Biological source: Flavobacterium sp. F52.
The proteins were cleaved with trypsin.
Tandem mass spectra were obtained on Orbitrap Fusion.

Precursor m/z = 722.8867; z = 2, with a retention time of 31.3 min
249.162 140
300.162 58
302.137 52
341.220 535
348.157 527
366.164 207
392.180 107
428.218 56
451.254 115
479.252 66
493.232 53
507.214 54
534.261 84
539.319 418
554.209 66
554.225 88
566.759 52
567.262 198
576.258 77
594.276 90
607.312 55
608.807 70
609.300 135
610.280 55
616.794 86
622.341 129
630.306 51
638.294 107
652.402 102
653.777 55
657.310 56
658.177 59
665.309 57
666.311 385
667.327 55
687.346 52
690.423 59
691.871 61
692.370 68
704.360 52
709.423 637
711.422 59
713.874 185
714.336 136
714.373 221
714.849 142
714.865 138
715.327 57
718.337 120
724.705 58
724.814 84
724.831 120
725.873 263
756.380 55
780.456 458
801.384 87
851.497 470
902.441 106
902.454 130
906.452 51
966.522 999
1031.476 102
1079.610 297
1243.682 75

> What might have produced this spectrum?
TTYIDAAGLPTPPK
Conf.: 99%

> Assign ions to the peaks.
341.220 -> y3, 539.319 -> y5, 652.402 -> y6, 709.423 -> y7, 780.456 -> y8, 851.497 -> y9, 966.522 -> y10, 1079.610 -> y11, 366.164 -> b3, 479.252 -> b4, 594.276 -> b5, 665.309 -> b6, 906.452 -> b9, 348.157 -> b3-H2O, 576.258 -> b5-H2O, 718.337 -> b7-H2O, 451.254 -> a4, 713.874 -> precursor-H2O++, 714.373 -> precursor-NH3++, 392.180 -> int(YID), 493.232 -> int(TYID)

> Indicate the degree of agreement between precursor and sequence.
The m/z should be 722.8877 in theory, so the error is -1.5 ppm.

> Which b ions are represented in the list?
b3, b4, b5, b6 and b9.